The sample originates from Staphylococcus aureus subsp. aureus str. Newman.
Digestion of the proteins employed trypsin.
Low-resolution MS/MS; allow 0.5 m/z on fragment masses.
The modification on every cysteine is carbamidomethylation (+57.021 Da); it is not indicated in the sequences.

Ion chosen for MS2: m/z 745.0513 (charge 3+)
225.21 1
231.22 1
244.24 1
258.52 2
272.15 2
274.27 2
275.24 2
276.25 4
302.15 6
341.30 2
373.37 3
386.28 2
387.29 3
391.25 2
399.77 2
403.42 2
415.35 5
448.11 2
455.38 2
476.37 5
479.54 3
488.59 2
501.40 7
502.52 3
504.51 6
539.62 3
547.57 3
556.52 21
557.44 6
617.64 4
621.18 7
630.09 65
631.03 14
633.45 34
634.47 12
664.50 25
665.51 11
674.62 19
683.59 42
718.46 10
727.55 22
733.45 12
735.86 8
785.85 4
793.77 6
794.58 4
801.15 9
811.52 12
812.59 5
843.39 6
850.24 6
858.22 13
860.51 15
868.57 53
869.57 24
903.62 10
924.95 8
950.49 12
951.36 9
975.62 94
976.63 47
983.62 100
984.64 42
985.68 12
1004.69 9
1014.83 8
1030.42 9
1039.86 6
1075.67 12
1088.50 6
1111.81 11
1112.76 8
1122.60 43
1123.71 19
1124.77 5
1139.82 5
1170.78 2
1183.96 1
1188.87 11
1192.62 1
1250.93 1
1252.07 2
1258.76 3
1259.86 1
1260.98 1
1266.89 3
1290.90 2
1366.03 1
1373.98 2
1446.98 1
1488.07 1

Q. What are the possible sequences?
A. RLAYEINDFKDGFYNIVR
P(correct): 99%
Other possibilities: none

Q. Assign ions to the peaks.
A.
- 274.27: y2
- 341.30: b3
- 387.29: y3
- 476.37: a4
- 488.59: b8++
- 501.40: y4
- 502.52: y4 isotope
- 504.51: b4
- 547.57: y9-H2O++
- 556.52: y9++
- 630.09: y10++
- 633.45: b5
- 634.47: b5 isotope
- 664.50: y5
- 665.51: y5 isotope
- 674.62: b11-H2O++
- 683.59: b11++
- 718.46: a6
- 801.15: y13++
- 811.52: y6
- 812.59: y6 isotope
- 858.22: b14-H2O++
- 860.51: b7
- 868.57: y7
- 869.57: y7 isotope
- 975.62: b8
- 976.63: b8 isotope
- 983.62: y8
- 984.64: y8 isotope
- 1030.42: b17++ or y17-H2O++
- 1111.81: y9
- 1112.76: y9 isotope
- 1122.60: b9
- 1123.71: b9 isotope
- 1258.76: y10
- 1259.86: y10 isotope

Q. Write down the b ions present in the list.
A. b3, b4, b5, b7, b8, b9 and b11.

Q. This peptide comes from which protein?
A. Small ribosomal subunit protein bS6 (rpsF, A6QE47), residues 47 to 64.